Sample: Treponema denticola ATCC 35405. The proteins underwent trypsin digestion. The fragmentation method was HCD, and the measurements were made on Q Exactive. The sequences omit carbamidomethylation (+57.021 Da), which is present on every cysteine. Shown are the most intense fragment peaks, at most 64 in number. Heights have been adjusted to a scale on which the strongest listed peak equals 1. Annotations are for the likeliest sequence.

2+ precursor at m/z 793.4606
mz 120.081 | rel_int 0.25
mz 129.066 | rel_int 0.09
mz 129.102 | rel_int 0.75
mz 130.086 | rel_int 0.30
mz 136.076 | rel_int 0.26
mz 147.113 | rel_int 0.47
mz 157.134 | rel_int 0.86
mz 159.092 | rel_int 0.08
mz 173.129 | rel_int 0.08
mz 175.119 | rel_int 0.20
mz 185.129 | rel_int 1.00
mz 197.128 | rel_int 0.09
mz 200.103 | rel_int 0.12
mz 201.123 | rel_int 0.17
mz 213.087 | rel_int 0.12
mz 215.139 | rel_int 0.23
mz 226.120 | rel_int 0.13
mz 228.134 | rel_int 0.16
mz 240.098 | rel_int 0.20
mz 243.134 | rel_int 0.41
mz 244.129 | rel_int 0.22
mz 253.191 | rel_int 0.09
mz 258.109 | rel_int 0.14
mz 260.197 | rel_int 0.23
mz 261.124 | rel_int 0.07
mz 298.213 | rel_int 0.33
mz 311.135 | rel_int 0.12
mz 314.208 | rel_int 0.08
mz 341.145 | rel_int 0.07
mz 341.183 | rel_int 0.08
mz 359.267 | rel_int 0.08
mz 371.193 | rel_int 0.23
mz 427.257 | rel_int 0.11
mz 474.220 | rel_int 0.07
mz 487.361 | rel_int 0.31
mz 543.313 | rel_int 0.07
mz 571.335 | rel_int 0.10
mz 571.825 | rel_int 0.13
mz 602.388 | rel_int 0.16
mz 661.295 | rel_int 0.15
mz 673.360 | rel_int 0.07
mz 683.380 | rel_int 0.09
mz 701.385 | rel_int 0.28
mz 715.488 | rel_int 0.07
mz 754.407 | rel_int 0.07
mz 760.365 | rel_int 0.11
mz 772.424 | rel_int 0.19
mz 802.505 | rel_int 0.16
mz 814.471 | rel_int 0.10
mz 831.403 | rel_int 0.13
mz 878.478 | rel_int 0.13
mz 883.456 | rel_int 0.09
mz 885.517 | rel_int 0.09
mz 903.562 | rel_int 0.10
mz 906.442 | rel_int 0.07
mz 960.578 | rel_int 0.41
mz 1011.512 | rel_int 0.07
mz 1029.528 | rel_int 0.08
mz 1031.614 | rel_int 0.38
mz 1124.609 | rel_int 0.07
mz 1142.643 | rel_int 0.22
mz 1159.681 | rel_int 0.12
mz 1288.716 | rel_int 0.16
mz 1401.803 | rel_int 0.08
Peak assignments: 129.066 (internal AG) | 129.102 (y1-H2O+) | 130.086 (y1-NH3+) | 147.113 (y1+) | 157.134 (a2+) | 173.129 (internal SI-CO) | 185.129 (b2+) | 200.103 (internal QA) | 201.123 (internal SI) | 215.139 (internal LE-CO) | 240.098 (internal EQ-H2O) | 243.134 (internal LE) | 244.129 (internal DK) | 258.109 (internal EQ) | 260.197 (y2+) | 298.213 (b3+) | 359.267 (y3+) | 371.193 (internal LEQ) | 427.257 (b4+) | 487.361 (y4+) | 571.335 (y11-H2O++) | 571.825 (y11-NH3++) | 602.388 (y5+) | 683.380 (b7+) | 802.505 (y7+) | 903.562 (y8+) | 960.578 (y9+) | 1031.614 (y10+) | 1142.643 (y11-NH3+) | 1159.681 (y11+) | 1288.716 (y12+) | 1401.803 (y13+)
Likeliest peptide: AILEQAGTSIDKVIK
Probability correct: 99%
Mods: none | Elemental formula: C70H124N18O23 | Monoisotopic mass: 1584.9087 Da | Error: -1.3 ppm | Share of listed intensity explained: 69% | Cleavages seen: 12 of 14 | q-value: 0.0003 | Observed mass: 1584.907 Da | Order taken from the database: A1-I2, S9-I10